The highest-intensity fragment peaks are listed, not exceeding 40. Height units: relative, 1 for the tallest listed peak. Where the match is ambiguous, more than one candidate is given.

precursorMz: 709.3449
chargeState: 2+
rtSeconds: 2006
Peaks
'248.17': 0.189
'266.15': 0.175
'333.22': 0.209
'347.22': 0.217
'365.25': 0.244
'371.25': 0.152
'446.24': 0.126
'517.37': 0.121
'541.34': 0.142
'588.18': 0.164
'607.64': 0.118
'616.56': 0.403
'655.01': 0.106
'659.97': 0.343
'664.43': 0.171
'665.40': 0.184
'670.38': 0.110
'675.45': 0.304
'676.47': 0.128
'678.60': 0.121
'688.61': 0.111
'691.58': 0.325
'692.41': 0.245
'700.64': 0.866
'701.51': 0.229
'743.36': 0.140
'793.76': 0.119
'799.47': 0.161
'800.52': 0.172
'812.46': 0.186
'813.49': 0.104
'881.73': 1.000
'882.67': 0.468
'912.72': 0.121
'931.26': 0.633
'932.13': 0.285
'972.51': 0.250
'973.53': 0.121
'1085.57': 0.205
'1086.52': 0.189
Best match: VSGSDC(cam)HGTAISVK [secure]
Modified residues: carbamidomethylation on C6; Monoisotopic mass: 1416.6667 Da; Bonds covered: 7 of 13; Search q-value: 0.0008; Source protein: Methionine--tRNA ligase (metG, U1EWJ4); Position in protein: 47-60; Residues the ladder does not order: G3-D5, G8-T9, A10-I11, S12-K14
Explained peaks: 700.64 is parent-18^2; 616.56 is y12^2; 659.97 is y13^2; 675.45 is y7; 972.51 is y9; 333.22 is y3; 1085.57 is b11; 812.46 is y8; 588.18 is b6-18; 743.36 is b7; 676.47 is y7 M+1; 446.24 is b5; 973.53 is y9 M+1; 517.37 is y5; 813.49 is y8 M+1

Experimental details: Biological source: Cutibacterium granulosum DSM 20700. The digesting enzyme was trypsin. Acquired on Orbitrap Fusion Lumos with CID. Fragments were measured at unit resolution, so match them within 0.5 m/z.